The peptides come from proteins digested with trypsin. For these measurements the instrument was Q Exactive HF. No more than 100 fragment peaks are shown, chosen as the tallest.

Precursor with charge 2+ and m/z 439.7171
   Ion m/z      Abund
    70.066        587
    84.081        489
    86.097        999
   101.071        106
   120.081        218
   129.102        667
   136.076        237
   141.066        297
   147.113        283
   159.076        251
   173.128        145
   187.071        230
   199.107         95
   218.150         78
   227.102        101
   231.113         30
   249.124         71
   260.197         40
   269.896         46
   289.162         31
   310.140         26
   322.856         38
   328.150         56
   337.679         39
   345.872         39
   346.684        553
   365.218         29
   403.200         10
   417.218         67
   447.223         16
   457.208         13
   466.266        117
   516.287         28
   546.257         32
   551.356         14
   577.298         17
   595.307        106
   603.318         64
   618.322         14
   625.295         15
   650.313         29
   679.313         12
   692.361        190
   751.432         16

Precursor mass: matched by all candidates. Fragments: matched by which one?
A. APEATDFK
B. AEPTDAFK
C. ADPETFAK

(C)
b and y ions with a match: 1 for A, 2 for B and 8 for C.

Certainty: 0.99
Ions assigned:
70.066,immonium P
84.081,immonium K-NH3
120.081,immonium F
129.102,y1-H2O
147.113,y1
159.076,a2
187.071,b2
199.107,internal PE-CO
218.150,y2
227.102,internal PE
231.113,internal TF-H2O
249.124,internal TF
310.140,internal PET-H2O
328.150,internal PET
337.679,y6-H2O++
346.684,y6++
365.218,y3
466.266,y4
546.257,internal PETFA
577.298,y5-H2O
595.307,y5
692.361,y6